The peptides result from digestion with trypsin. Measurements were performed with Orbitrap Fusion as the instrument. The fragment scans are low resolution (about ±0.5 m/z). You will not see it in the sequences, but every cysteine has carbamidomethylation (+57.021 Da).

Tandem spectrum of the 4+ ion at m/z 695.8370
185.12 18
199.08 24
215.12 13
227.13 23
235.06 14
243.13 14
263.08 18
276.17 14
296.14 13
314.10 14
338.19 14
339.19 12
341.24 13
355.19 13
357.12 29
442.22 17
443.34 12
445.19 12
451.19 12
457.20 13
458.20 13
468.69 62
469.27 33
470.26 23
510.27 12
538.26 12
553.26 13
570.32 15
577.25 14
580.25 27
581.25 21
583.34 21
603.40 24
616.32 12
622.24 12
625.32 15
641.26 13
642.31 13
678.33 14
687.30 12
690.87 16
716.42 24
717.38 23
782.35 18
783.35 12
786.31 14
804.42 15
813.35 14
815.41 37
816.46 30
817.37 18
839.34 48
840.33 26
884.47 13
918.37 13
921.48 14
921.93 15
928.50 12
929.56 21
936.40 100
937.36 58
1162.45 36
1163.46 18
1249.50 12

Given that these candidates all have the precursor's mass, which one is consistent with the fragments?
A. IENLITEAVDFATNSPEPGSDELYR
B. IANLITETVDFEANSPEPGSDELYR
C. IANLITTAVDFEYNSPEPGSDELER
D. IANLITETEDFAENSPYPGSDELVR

A fits best.

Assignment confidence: confident
Identified fragments:
215.12	a2
243.13	b2
338.19	y2
357.12	b3
442.22	a4
451.19	y3
468.69	y8^2
580.25	y4
583.34	b5
625.32	y11^2
782.35	y6
813.35	b7
839.34	y7
840.33	y7 iso1
884.47	b8
918.37	y8-18
936.40	y8
937.36	y8 iso1
1162.45	y10
1163.46	y10 iso1
1249.50	y11